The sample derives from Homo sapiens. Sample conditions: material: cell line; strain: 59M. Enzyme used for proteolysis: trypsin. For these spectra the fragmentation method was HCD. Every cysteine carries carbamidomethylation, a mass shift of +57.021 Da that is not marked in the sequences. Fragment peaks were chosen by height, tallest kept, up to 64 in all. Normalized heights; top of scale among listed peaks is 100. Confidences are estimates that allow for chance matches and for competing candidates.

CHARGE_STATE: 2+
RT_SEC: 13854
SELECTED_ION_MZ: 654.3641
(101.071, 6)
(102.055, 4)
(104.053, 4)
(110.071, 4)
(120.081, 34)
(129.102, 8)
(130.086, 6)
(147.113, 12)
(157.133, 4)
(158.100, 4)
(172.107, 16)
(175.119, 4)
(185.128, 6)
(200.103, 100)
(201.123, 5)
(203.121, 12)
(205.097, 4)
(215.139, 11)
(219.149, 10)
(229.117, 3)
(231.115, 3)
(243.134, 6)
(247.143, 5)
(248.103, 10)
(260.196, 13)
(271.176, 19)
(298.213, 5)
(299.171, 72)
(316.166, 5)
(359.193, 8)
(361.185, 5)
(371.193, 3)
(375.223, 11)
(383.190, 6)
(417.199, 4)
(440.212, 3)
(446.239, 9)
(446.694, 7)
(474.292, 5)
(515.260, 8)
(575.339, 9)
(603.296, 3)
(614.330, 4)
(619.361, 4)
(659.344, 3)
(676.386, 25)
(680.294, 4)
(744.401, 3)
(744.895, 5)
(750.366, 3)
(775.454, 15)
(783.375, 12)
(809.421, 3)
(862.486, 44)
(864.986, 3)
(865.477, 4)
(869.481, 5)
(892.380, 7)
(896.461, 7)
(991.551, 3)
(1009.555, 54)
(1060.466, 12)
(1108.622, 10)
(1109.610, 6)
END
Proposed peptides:
1. [Carbamyl]-GVVFSVTTVDLK [99%]
Mods: carbamylation on the N-terminus | Formula: C59H98N14O19 | Measured neutral mass: 1306.714 Da | Order taken from the database: G1-V2
Identified fragments: y1+ = 147.113; y2+ = 260.196; y3+ = 375.223; y4+ = 474.292; y5+ = 575.339; y6+ = 676.386; y7+ = 775.454; y8+ = 862.486; y9+ = 1009.555; y10+ = 1108.622; b2+ = 200.103; b3+ = 299.171; b4+ = 446.239; y1-H2O+ = 129.102; y1-NH3+ = 130.086; y9-H2O+ = 991.551; b5-H2O+ = 515.260; b6-H2O+ = 614.330; a2+ = 172.107; a3+ = 271.176; internal VT = 201.123; internal VF-CO = 219.149; internal DL = 229.117; internal VF = 247.143; internal TTVD = 417.199; Imm-F = 120.081